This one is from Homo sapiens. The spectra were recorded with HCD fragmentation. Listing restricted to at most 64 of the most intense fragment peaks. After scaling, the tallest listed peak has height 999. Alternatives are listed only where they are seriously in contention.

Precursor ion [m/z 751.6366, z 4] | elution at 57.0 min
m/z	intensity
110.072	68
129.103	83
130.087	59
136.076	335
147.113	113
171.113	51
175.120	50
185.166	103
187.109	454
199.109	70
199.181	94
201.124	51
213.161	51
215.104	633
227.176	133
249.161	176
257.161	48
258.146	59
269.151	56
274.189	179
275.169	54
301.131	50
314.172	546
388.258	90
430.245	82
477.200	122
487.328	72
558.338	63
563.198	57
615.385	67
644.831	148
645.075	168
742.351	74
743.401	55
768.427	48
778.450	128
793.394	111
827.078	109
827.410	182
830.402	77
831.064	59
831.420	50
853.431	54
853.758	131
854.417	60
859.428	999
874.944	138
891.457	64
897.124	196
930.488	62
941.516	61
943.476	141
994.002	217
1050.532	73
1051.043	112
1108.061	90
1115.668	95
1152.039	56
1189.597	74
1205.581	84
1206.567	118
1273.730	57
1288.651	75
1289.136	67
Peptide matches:
1. DVVLPTYDITHSMLEAMRGVTNDLLSI: 0.90
Elemental formula: C131H215N33O43S2 | Precursor error: +2.7 ppm | Measured neutral mass: 3002.517 Da | Order not fixed by the main ion series: D1-V2, T6-D8, I9-L14, E15-D23, L25-I27
Ions assigned: b2 215.104, b3 314.172, a2 187.109, Imm-Y 136.076, y22(3+) 827.410, b23(3+) 853.758, int(PTYD) 477.200, y19(2+) 1051.043, b14(2+) 793.394, Imm-H 110.072, y23(2+) 1289.136, b24(3+) 891.457, y25(3+) 930.488, int(GVT) 258.146, y2-18 201.124